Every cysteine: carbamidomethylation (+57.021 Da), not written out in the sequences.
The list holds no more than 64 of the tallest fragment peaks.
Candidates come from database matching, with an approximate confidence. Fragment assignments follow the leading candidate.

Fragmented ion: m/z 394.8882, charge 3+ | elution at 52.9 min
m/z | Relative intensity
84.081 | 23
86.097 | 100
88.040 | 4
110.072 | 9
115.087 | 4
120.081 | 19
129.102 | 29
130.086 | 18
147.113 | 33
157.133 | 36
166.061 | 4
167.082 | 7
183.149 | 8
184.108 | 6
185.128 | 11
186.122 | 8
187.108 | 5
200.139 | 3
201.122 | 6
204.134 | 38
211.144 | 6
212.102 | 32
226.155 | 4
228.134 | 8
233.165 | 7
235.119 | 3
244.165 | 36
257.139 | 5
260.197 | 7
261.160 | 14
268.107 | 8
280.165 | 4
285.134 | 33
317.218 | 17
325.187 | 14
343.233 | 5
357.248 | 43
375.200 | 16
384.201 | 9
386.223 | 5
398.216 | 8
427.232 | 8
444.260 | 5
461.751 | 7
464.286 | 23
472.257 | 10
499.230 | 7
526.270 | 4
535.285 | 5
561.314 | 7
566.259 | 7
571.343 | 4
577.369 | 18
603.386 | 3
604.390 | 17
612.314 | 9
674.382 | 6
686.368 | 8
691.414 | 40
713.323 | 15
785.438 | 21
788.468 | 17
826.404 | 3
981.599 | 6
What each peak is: 147.113 y(1), 260.197 y(2), 357.248 y(3), 571.343 y(5), 686.368 y(6), 785.438 y(7), 461.751 y(8)(2+), 535.285 y(9)(2+), 261.160 b(2), 398.216 b(3), 612.314 b(5), 826.404 b(7), 129.102 y(1)-18, 130.086 y(1)-17, 233.165 a(2), 384.201 FHV internal, 499.230 FHVD internal, 84.081 K-17 immonium, 86.097 L/I immonium, 88.040 D immonium, 110.072 H immonium, 120.081 F immonium
Likeliest peptide: IFHVDVDPLK (0.99)
Mods: none; Chemical formula: C56H87N13O15; Monoisotopic mass: 1181.6445 Da; Precursor error: -1.4 ppm; Taxon: Sordaria macrospora; Observed mass: 1181.643 Da

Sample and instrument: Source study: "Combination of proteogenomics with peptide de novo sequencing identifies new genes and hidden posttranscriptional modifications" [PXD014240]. This one is from Sordaria macrospora. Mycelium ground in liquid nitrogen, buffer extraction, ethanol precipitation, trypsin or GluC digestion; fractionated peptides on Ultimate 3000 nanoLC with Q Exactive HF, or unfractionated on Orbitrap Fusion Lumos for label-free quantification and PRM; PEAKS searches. The peptides come from proteins digested with trypsin.